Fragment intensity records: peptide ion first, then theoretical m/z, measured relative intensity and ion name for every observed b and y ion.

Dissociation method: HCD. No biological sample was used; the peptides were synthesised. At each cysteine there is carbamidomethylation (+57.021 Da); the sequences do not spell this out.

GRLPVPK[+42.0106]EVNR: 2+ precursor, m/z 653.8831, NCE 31
175.119: 47 <y1>
214.130: 36 <b2>
327.214: 26 <b3>
388.230: 28 <y3>
392.719: 28 <y6^2>
490.780: 13 <y8^2>
523.335: 38 <b5>
547.322: 10 <y9^2>
784.431: 74 <y6>
883.500: 9 <y7>
919.536: 41 <b8>
980.552: 100 <y8>
1132.647: 28 <b10>

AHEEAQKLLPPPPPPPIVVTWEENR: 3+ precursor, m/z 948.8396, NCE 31
175.119: 29 <y1>
209.103: 96 <b2>
289.162: 17 <y2>
338.146: 38 <b3>
418.204: 12 <y3>
454.235: 8 <b8^2>
467.188: 33 <b4>
538.226: 29 <b5>
559.304: 17 <b10^2>
607.830: 33 <b11^2>
656.356: 33 <b12^2>
666.284: 38 <b6>
670.354: 100 <y11^2>
704.883: 17 <b13^2>
718.880: 92 <y12^2>
767.407: 96 <y13^2>
794.379: 25 <b7>
815.933: 71 <y14^2>
834.374: 12 <y6>
864.459: 33 <y15^2>
907.463: 33 <b8>
912.986: 17 <y16^2>
933.442: 12 <y7>
1020.547: 71 <b9>
1032.511: 12 <y8>
1117.600: 25 <b10>
1214.653: 21 <b11>
1242.648: 50 <y10>
1339.700: 75 <y11>
1436.753: 88 <y12>
1533.806: 54 <y13>
1630.859: 29 <y14>

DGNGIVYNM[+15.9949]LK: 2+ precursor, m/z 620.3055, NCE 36
147.113: 16 <y1>
173.056: 24 <b2>
260.197: 17 <y2>
287.099: 20 <b3>
344.120: 52 <b4>
407.232: 21 <y3>
457.204: 9 <b5>
521.275: 39 <y4>
684.339: 72 <y5>
783.407: 100 <y6>
896.491: 9 <y7>
953.512: 12 <y8>

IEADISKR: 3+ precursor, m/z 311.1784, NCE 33
175.119: 43 <y1>
195.627: 2 <y3^2>
243.134: 2 <b2>
252.169: 11 <y4^2>
303.214: 14 <y2>
309.682: 9 <y5^2>
345.201: 7 <y6^2>
390.246: 100 <y3>
503.330: 37 <y4>
618.357: 39 <y5>
689.394: 9 <y6>

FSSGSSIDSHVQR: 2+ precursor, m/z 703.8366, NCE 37
175.119: 24 <y1>
235.108: 19 <b2>
303.178: 28 <y2>
371.186: 5 <y6^2>
379.161: 2 <b4>
402.246: 24 <y3>
427.728: 5 <y7^2>
466.193: 1 <b5>
471.244: 8 <y8^2>
514.760: 6 <y9^2>
539.305: 23 <y4>
543.270: 8 <y10^2>
586.786: 8 <y11^2>
626.337: 100 <y5>
630.302: 6 <y12^2>
741.364: 80 <y6>
854.448: 30 <y7>
941.480: 41 <y8>
1005.427: 1 <b10>
1028.512: 20 <y9>
1085.533: 31 <y10>
1104.496: 1 <b11>
1172.565: 37 <y11>
1259.597: 12 <y12>

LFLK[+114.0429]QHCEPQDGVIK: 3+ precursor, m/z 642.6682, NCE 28
147.113: 9 <y1>
260.197: 9 <y2>
261.160: 32 <b2>
374.244: 7 <b3>
378.716: 2 <y7^2>
416.287: 9 <y4>
585.790: 6 <b8^2>
591.782: 4 <y10^2>
634.316: 6 <b9^2>
655.812: 4 <y11^2>
755.859: 3 <b11^2>
756.425: 17 <y7>
776.880: 39 <y12^2>
784.370: 3 <b12^2>
833.422: 100 <y13^2>
833.904: 80 <b13^2>
885.468: 6 <y8>
906.957: 41 <y14^2>
1045.498: 6 <y9>
1170.572: 2 <b8>
1182.557: 5 <y10>
1310.616: 2 <y11>

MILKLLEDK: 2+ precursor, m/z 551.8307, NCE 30
147.113: 18 <y1>
245.132: 48 <b2>
262.140: 37 <y2>
358.216: 6 <b3>
373.226: 4 <y6^2>
391.182: 11 <y3>
429.768: 24 <y7^2>
486.311: 21 <b4>
504.266: 12 <y4>
617.350: 31 <y5>
745.445: 43 <y6>
841.522: 13 <b7>
858.529: 100 <y7>
956.549: 11 <b8>
971.614: 8 <y8>

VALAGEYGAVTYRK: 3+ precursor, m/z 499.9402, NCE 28
147.113: 2 <y1>
171.113: 36 <b2>
284.197: 10 <b3>
303.214: 2 <y2>
333.700: 1 <y5^2>
355.234: 2 <b4>
397.730: 3 <y7^2>
466.277: 4 <y3>
479.261: 15 <y8^2>
543.783: 5 <y9^2>
567.325: 16 <y4>
572.293: 62 <y10^2>
607.812: 92 <y11^2>
664.354: 100 <y12^2>
666.393: 13 <y5>
699.872: 52 <y13^2>
737.430: 6 <y6>
761.383: 1 <b8>
794.452: 22 <y7>
957.515: 14 <y8>
1086.558: 2 <y9>
1143.579: 6 <y10>
1214.616: 2 <y11>